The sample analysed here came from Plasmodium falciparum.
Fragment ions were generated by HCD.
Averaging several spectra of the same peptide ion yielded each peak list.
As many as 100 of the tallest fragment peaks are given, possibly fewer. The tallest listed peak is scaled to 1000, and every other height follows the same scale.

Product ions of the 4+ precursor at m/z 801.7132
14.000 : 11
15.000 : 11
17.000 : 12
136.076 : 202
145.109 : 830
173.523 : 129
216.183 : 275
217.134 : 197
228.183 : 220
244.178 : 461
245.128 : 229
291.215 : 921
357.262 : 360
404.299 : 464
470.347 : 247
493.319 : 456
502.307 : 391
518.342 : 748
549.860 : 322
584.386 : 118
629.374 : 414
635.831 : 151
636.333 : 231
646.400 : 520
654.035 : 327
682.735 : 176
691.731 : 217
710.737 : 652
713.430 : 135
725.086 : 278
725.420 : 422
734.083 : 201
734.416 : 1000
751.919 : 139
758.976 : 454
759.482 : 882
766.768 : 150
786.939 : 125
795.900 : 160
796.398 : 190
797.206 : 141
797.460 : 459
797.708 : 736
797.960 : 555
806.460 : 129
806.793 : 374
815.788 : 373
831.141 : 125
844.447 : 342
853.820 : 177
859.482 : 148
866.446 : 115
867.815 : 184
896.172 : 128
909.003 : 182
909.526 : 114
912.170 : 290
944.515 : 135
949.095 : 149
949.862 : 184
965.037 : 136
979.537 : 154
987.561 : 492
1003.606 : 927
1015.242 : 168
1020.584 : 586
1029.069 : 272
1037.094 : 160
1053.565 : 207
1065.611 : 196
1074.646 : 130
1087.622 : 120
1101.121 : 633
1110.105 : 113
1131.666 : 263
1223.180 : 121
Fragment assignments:
- 291.215: y1 +K(itraq4)
- 404.299: y2 +L
- 518.342: y3 +N
- 646.400: y4 +Q
- 759.482: y5 +L
- 1003.606: y7 +PF
- 502.307: y7 2+
- 1074.646: y8 +A
- 1131.666: y9 +G
- 758.976: y11 2+ +K(itraq4)L
- 1053.565: y16 2+
- 1110.105: y17 2+ +L
- 831.141: y18 3+ +K(itraq4)
- 912.170: y20 3+ +NE
- 949.862: y21 3+ +I
- 987.561: y22 3+ +L
- 244.178: b1 +(itraq4)-V
- 357.262: b2 +L
- 470.347: b3 +I
- 584.386: b4 +N
- 713.430: b5 +E
- 493.319: b6 2+ +K(itraq4)
- 549.860: b7 2+ +L
- 786.939: b11 2+
- 844.447: b12 2+ +D
- 654.035: b13 3+ +K(itraq4)
- 1037.094: b14 2+ +L
- 691.731: b14 3+
- 1065.611: b15 2+ +G
- 710.737: b15 3+
- 1101.121: b16 2+ +A
- 734.416: b16 3+
- 766.768: b17 3+ +P
- 1223.180: b18 2+ +F
- 815.788: b18 3+
- 896.172: b20 3+ +LQ
- 629.374: y4-NH3
- 965.037: y15-NH3 2+
- 216.183: a1
- 797.206: precursor-H2O 4+
- 797.460: precursor-NH3 4+
- 217.134: int PF-CO
- 245.128: int PF
- 145.109: cleaved tag
- 797.708: precursor-NH3 4+ iso1
- 797.960: precursor-NH3 4+ iso2
Leading candidate: (itraq4)-VLINEK(itraq4)LC(cam)ENADK(itraq4)LGAPFLQNLK(itraq4) (0.99)
Modified residues: an iTRAQ 4-plex tag on the N-terminus, an iTRAQ 4-plex tag on K6, carbamidomethylation on C8, an iTRAQ 4-plex tag on K13 and an iTRAQ 4-plex tag on K23 | Molecular formula: C133[13C]12H243N35[15N]4O39S | Bond coverage: 19 of 22 | Source protein: Ornithine aminotransferase (OAT, Q6LFH8) | Protein positions: 309-331 | Organism: Plasmodium falciparum | Residues whose order the peaks leave open: C8-A11